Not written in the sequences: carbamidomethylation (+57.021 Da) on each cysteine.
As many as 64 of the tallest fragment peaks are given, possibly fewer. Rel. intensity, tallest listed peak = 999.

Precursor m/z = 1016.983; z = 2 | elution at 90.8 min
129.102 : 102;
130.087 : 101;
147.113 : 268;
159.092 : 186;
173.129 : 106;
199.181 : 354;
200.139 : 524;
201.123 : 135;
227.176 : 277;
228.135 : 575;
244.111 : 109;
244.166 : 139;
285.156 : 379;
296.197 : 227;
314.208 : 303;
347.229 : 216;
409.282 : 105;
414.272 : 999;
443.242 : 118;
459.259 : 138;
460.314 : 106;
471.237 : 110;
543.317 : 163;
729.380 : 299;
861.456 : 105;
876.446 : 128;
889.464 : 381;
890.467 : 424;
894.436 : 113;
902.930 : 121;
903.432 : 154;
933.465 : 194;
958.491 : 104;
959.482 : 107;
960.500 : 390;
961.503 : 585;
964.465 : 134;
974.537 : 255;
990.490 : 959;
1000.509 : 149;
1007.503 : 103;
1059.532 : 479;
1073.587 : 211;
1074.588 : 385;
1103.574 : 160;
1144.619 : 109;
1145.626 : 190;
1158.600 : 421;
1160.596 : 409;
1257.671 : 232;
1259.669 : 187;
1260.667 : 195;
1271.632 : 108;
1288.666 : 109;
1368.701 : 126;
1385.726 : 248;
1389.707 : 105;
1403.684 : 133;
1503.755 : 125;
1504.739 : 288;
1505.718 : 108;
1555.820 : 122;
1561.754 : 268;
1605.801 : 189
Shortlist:
1) NIGWGTDQGIGGFGEEPGIK as its M+1 isotope - 0.90
PTMs: none
Calculated mass: 2030.9698 Da
Cleavages seen: 16 of 19
Protein: Immediate early response 3-interacting protein 1 (Ier3ip1, Q9CR20)
Observed mass: 2031.951 Da (M+1 peak)
Order not shown by the fragments: G14-E15, P17-I19
Fragment assignments:
- 147.11: y1
- 414.27: y4
- 543.32: y5
- 729.38: y7
- 876.45: y8
- 933.47: y9
- 990.49: y10
- 1103.57: y11
- 1160.60: y12
- 1288.67: y13
- 1403.68: y14
- 1504.74: y15
- 1561.75: y16
- 902.93: y18(2+)
- 959.48: y19(2+)
- 228.14: b2
- 285.16: b3
- 471.24: b4
- 129.10: y1-H2O
- 130.09: y1-NH3
- 1271.63: y13-NH3
- 200.14: a2
- 443.24: a4
- 244.11: int GW
- 159.09: imm W
- 903.43: y18(2+) iso1

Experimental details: Species sampled: Mus musculus. Sample details: genotype: wild type; health: healthy. Proteolytic enzyme: trypsin. Tandem mass spectra were obtained on Q Exactive HF-X by means of HCD fragmentation.